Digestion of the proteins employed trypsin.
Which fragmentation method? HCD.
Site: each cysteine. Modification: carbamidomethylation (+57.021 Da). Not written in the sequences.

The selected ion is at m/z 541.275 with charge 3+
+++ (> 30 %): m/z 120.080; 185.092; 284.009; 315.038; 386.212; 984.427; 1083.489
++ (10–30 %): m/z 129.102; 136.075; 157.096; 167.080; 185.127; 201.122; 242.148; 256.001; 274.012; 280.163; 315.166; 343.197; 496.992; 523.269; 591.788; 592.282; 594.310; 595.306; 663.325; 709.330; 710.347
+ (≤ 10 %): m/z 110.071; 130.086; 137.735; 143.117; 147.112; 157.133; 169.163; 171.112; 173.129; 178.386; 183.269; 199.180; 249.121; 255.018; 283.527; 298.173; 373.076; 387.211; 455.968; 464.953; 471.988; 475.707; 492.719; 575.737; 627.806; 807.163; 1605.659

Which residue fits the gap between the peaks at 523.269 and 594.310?
Here the gap is 71.041, a match for alanine (A) with its residue mass of 71.037.

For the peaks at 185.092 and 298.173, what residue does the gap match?
A difference of 113.081 is observed; it matches leucine or isoleucine (L/I), residue mass 113.084.

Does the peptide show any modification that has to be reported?
None.

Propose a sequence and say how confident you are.
PSIAAVVGSMDAHPNR 99%

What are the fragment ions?
imm H (110.07), int(AV-CO) (143.12), a2 (157.10), int(IA-CO) (157.13), b2-H2O (167.08), int(AV) (171.11), int(SI-CO) (173.13), b2 (185.09), int(IA) (185.13), int(SI) (201.12), int(AAV) (242.15), b3-H2O (280.16), b3 (298.17), int(SIAA) (343.20), y3 (386.21), y9^2 (492.72), y4 (523.27), y11^2 (591.79), y5 (594.31), y6 (709.33), y14-H2O^2 (710.35), y9 (984.43), y10 (1083.49)

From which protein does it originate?
Protein argonaute-2 (AGO2, Q9UKV8), residues 609 to 624.

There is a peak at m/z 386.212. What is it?
Ion: y3. m/z: 386.212. Corresponds to the last 3 residues (PNR), charge 1+.

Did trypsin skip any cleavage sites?
Zero.